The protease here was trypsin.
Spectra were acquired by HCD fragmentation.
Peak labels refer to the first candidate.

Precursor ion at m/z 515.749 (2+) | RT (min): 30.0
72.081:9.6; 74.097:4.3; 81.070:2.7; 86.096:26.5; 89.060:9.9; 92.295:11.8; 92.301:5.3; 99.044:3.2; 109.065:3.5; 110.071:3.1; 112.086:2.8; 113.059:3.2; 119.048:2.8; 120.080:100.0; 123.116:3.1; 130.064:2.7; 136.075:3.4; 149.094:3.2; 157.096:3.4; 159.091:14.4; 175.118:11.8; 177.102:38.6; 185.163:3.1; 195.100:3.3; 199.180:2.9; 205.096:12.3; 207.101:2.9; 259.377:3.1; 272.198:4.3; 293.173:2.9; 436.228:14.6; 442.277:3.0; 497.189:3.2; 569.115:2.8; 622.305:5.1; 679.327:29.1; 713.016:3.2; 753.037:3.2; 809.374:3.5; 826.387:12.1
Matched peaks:
- 112.09: imm(R-NH3)
- 120.08: imm(F)
- 159.09: imm(W)
- 175.12: y_1+
- 177.10: a_2+
- 205.10: b_2+
- 436.23: y_3+
- 622.31: y_4+
- 679.33: y_5+
- 809.37: y_6-NH3+
- 826.39: y_6+
Matches: {"GFFGWFNR": "99%"}
PTMs: none | Backbone bonds with an ion: 5 of 7 | Measured neutral mass: 1029.483 Da | Stretches of unproven order: G1-F2, F6-N7